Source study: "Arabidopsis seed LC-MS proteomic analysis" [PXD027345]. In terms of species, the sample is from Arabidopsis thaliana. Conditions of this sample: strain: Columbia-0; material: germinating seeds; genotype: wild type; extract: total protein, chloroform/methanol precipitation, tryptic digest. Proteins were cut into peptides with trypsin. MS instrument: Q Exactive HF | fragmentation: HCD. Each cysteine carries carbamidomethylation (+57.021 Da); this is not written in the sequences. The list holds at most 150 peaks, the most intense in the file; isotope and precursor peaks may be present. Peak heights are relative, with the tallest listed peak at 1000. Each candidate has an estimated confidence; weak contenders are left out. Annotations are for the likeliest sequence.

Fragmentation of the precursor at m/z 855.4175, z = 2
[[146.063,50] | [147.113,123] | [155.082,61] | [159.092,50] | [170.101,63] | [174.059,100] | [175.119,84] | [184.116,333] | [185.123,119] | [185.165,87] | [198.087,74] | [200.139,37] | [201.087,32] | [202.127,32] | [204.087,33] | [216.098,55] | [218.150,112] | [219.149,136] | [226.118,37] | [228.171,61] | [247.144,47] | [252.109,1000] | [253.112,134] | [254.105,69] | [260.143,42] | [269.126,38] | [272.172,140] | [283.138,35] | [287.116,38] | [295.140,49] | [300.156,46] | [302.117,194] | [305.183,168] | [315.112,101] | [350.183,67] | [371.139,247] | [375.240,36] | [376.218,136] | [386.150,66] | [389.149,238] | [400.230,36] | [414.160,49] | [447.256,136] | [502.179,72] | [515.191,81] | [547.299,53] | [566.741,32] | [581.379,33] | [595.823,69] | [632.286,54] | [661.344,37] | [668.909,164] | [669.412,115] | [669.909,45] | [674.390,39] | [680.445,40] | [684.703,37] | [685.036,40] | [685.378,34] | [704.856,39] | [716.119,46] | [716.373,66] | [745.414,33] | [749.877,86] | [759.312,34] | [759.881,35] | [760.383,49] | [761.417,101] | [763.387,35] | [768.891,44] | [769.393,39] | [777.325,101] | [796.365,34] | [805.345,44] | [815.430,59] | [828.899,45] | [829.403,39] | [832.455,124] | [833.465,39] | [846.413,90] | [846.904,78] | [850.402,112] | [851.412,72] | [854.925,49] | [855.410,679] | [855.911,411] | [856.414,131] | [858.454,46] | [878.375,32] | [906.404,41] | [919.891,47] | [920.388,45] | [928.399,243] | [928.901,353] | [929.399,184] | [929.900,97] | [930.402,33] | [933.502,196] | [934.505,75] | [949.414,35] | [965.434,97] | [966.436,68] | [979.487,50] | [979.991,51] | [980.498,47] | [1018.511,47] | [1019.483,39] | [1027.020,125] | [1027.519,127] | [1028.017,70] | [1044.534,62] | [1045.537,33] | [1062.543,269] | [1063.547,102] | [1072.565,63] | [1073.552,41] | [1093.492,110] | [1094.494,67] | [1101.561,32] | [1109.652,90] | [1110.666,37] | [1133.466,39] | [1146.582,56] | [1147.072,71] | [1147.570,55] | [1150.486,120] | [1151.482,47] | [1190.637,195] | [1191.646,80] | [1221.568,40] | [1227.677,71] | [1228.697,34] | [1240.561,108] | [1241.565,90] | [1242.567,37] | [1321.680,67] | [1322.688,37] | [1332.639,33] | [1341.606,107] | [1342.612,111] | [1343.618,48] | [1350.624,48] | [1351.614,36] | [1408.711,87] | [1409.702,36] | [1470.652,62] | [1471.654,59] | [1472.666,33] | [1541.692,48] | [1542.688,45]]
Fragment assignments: 147.11 is y(1), 218.15 is y(2), 305.18 is y(3), 376.22 is y(4), 447.26 is y(5), 674.39 is y(7), 761.42 is y(8), 832.46 is y(9), 933.50 is y(10), 1062.54 is y(11), 1190.64 is y(12), 595.82 is y(12)++, 1321.68 is y(13), 661.34 is y(13)++, 1408.71 is y(14), 704.86 is y(14)++, 768.89 is y(15)++, 174.06 is b(1), 302.12 is b(2), 389.15 is b(3), 777.33 is b(6), 878.38 is b(7), 949.41 is b(8), 1150.49 is b(10), 632.29 is b(11)++, 200.14 is y(2)-H2O, 815.43 is y(9)-NH3, 1044.53 is y(11)-H2O, 759.88 is y(15)-H2O++, 371.14 is b(3)-H2O, 502.18 is b(4)-H2O, 759.31 is b(6)-H2O, 1133.47 is b(10)-NH3, 566.74 is b(10)-H2O++, 146.06 is a(1), 846.41 is p-H2O++, 846.90 is p-NH3++, 855.41 is p++, 760.38 is y(15)-H2O++ isotope, 769.39 is y(15)++ isotope, 833.47 is y(9) isotope, 855.91 is p++ isotope, 856.41 is p++ 2nd isotope, 934.51 is y(10) isotope, 1045.54 is y(11)-H2O isotope, 1063.55 is y(11) isotope, 1151.48 is b(10) isotope, 1191.65 is y(12) isotope, 1322.69 is y(13) isotope, 1409.70 is y(14) isotope
Match: [+42.0106]-MQSMKETASNIAASAK
Assignment confidence: high
Theoretical neutral mass: 1708.8124 Da | Intensity explained: 40% | Bonds covered: 15 of 15 | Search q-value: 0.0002 | From protein: Late embryogenesis abundant protein 46 (LEA46, Q9FG31) | Observed mass: 1708.820 Da | Order not shown by the fragments: none